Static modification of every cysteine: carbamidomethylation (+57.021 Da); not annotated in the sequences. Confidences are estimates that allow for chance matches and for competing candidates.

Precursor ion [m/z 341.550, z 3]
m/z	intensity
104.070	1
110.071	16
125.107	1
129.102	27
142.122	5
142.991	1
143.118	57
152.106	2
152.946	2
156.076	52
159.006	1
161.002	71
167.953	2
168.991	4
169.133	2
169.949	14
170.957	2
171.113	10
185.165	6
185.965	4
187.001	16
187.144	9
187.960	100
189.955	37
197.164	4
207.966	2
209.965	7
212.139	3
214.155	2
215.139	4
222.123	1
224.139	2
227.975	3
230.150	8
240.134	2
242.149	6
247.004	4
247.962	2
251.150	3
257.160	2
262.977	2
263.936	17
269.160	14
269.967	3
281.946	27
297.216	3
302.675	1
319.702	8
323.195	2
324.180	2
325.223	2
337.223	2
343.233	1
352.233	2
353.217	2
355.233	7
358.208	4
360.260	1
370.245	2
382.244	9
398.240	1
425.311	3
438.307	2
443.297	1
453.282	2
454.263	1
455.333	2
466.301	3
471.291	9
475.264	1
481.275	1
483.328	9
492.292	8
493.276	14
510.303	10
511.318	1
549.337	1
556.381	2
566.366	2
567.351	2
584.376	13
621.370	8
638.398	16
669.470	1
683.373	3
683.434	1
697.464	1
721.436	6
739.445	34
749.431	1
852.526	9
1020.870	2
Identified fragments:
156.076,y1 +H
269.160,y2 +L
382.244,y3 +L
510.303,y4 +Q
638.398,y5 +K
319.702,y5++
739.445,y6 +T
852.526,y7 +L
171.113,b2 +AV
251.150,y2-H2O
492.292,y4-H2O
493.276,y4-NH3
621.370,y5-NH3
721.436,y6-H2O
143.118,a2
325.223,internal-LTK-H2O
343.233,internal-LTK
355.233,internal-QLL
358.208,internal-TKQ
370.245,internal-KQL
471.291,internal-LTKQ
483.328,internal-KQLL
110.071,H immonium
Suggested sequence: AVLTKQLLH
Certainty: firm, 99%
Formula: C47H83N13O12 | Theoretical neutral mass: 1021.6284 Da | Bonds covered: 7 of 8 | Protein: Cyclin-I (CCNI, Q14094) | Residues: 179-187 | Protein's organism: Homo sapiens

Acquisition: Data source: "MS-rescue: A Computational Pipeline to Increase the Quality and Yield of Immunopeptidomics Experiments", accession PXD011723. Taxonomy: Homo sapiens. The experiment did not involve protease digestion of the sample. The instrument used was Orbitrap Fusion Lumos.